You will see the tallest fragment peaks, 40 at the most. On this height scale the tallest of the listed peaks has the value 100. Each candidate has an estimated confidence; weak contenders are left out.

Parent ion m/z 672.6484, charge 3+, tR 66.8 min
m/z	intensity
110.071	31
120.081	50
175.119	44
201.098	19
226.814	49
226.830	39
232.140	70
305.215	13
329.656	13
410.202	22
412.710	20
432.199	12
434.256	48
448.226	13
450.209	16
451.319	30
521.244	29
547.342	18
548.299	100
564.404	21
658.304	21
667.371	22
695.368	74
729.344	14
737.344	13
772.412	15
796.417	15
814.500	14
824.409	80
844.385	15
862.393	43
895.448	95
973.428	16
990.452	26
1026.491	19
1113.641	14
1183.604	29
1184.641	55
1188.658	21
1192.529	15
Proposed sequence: (tmtpro)-ENFEAMQGFHAGW(diox)R (good, 90%)
PTMs: a TMTpro tag on the N-terminus and dioxidation on W13
Chemical formula: C83[13C]7H127N23[15N]2O26S
Theoretical neutral mass: 2014.9280 Da
Precursor error: -2.3 ppm
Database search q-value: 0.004
Neutral mass: 2014.923 Da
Explained peaks:
175.119 → y_1
450.209 → y_3
521.244 → y_4
658.304 → y_5
329.656 → y_5^2
862.393 → y_7
990.452 → y_8
1192.529 → y_10
434.256 → b_1
548.299 → b_2
695.368 → b_3
824.409 → b_4
895.448 → b_5
1026.491 → b_6
432.199 → y_3-H2O
973.428 → y_8-NH3
667.371 → a_3
796.417 → a_4
110.071 → Imm-H
120.081 → Imm-F
305.215 → tag ion

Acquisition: Peptides were produced with trypsin as the protease. The measurements were made on Orbitrap Fusion Lumos.